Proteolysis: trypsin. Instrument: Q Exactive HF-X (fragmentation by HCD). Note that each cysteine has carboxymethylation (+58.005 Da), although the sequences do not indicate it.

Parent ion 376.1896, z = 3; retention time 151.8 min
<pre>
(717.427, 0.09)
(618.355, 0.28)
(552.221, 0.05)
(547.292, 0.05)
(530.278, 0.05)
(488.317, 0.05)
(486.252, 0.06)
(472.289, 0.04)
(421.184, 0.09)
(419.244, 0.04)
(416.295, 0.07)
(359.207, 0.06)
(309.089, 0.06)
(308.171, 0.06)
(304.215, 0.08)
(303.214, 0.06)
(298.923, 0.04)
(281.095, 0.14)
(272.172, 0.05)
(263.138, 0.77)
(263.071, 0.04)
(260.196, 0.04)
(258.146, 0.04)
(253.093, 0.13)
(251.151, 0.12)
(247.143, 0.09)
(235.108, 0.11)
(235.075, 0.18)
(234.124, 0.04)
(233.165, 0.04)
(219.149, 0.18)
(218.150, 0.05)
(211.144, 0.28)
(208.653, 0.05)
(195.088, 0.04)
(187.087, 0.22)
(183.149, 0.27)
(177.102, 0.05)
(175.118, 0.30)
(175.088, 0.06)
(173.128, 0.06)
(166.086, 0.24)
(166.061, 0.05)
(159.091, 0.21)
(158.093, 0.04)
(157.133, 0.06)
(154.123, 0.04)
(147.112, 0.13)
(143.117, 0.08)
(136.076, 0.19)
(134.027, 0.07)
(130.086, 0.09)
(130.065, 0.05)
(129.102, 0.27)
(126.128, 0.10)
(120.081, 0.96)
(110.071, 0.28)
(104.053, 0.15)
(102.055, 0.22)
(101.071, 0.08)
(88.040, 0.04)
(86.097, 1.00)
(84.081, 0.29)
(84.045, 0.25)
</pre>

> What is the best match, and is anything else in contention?
TCFVSDLKR, probability 0.99

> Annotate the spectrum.
imm L/I: 86.097
imm F: 120.081
y1: 175.118
imm K-NH3: 84.081
y5: 618.355
a2: 235.075
y6: 717.427
y3: 416.295
y2: 303.214
y3²⁺: 208.653
imm D: 88.040
b2: 263.071
y1-NH3: 158.093

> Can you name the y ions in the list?
y1, y2, y3, y5 and y6.

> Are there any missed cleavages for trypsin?
The count is 1, after K8.

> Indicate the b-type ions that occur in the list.
b2.